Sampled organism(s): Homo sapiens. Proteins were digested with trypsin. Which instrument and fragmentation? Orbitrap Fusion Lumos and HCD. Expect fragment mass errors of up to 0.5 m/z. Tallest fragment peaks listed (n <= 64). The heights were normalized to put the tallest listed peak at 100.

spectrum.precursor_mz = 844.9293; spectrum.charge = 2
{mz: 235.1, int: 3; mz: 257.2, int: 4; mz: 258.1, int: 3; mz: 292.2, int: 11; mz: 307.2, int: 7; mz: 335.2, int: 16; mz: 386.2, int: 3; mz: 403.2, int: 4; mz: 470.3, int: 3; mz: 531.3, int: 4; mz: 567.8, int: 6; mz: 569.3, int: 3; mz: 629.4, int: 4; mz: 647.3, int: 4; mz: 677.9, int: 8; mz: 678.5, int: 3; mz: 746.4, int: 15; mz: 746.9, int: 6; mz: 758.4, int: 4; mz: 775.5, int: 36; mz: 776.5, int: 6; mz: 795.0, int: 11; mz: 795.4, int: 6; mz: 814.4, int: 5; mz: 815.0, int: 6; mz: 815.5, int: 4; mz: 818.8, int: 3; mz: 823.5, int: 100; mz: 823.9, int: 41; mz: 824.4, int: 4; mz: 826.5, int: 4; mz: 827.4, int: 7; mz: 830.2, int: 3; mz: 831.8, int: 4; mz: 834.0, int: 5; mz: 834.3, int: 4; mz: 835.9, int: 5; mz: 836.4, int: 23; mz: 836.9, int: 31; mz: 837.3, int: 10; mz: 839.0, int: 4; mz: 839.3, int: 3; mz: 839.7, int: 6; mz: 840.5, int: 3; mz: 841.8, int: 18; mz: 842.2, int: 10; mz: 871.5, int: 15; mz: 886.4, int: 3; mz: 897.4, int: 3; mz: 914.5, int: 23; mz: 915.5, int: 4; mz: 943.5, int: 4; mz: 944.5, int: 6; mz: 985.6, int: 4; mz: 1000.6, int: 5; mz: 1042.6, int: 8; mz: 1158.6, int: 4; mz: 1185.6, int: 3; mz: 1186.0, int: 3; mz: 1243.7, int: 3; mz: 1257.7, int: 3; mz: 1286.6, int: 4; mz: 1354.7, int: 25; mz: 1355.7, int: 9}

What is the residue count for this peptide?
15 residues in total.

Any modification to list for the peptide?
Yes, list carbamylation on the N-terminus.

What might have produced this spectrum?
[+43.0058]-GPHPSQGPIPFQQQK (0.85); else none of these (0.15)

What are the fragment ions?
403.2 (y3), 531.3 (y4), 678.5 (y5), 775.5 (y6), 985.6 (y8), 1042.6 (y9), 1257.7 (y11), 1354.7 (y12), 677.9 (y12²⁺), 746.4 (y13²⁺), 795.0 (y14²⁺), 335.2 (b3), 647.3 (b6), 914.5 (b9), 1158.6 (b11), 1286.6 (b12), 257.2 (y2-H2O), 386.2 (y3-NH3), 758.4 (y6-NH3), 871.5 (y7-NH3), 897.4 (b9-NH3), 307.2 (a3), 835.9 (precursor-H2O²⁺), 836.9 (precursor-NH3²⁺), 776.5 (y6 13C), 915.5 (b9 13C), 1355.7 (y12 13C)